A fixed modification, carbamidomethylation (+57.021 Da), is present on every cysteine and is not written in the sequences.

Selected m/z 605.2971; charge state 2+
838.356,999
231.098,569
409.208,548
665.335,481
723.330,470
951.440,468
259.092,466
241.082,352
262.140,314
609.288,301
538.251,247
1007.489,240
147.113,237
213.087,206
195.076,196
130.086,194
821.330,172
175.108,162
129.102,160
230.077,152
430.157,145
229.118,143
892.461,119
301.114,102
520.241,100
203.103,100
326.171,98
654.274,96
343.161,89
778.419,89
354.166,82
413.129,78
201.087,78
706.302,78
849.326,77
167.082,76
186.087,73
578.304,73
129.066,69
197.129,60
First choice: TTDNISQQFR - 0.90
Modifications: none; Elemental formula: C50H80N16O19; Explained intensity: 14%; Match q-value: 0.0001; Precursor neutral mass: 1208.580 Da; Order taken from the database: Q7-R10
Matched peaks:
y(4) 578.30
y(5) 665.34
y(6) 778.42
y(7) 892.46
y(8) 1007.49
b(2) 203.10
a(2) 175.11
Apparently also in the isolation window: EEIDNAEFDK (2+, m/z 605.27): y(1) 147.11, b(2) 259.09, y(2) 262.14, y(3) 409.21, y(4) 538.25, y(5) 609.29, y(6) 723.33, y(7) 838.36, y(8) 951.44

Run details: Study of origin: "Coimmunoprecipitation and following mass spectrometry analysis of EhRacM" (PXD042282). Sample species: Entamoeba histolytica HM-1:IMSS. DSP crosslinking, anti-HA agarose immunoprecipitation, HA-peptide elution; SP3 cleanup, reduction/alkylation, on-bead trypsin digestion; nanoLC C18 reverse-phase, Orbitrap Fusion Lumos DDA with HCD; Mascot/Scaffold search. Recorded for this sample: strain: HM-1:IMSS; material: trophozoites; genotype: empty vector (pEhEx-HA mock); treatment: DSP crosslinking; medium: BIS medium; extract: anti-HA co-immunoprecipitation eluate. Proteins were subjected to digestion with trypsin. These spectra were measured on Orbitrap Fusion Lumos.